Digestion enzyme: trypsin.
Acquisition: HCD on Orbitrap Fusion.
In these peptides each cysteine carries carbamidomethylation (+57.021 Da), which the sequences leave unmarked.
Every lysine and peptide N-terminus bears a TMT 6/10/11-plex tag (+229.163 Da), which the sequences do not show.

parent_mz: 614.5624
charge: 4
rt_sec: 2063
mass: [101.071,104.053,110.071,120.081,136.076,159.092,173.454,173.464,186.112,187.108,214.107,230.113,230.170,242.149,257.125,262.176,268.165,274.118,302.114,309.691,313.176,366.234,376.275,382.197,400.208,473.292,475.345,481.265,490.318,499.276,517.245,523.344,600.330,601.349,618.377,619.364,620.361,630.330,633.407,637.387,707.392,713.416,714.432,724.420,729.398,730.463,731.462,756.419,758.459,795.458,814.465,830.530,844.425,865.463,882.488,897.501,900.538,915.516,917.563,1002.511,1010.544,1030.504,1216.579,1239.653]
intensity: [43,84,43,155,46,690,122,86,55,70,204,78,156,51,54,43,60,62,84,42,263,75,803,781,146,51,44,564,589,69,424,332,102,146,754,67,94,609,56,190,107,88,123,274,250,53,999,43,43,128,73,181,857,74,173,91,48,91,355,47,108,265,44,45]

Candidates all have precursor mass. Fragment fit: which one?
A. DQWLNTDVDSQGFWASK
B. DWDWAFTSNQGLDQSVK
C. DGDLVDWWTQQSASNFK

C fits best.

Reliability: 0.99
Explained peaks:
844.425 b6
376.275 y1
159.092 immonium W
630.330 b4
517.245 b3
523.344 y2
724.420 y4
1030.504 b7
729.398 b5
637.387 y3
882.488 y6
230.170 tag ion
120.081 immonium F
795.458 y5
1010.544 y7
707.392 y4-NH3
620.361 y3-NH3
302.114 int. DW
230.113 int. TQ
865.463 y6-NH3
274.118 int. DW-CO
257.125 int. QQ
1002.511 a7
1239.653 y9
1216.579 b8
101.071 immonium Q
262.176 y2^2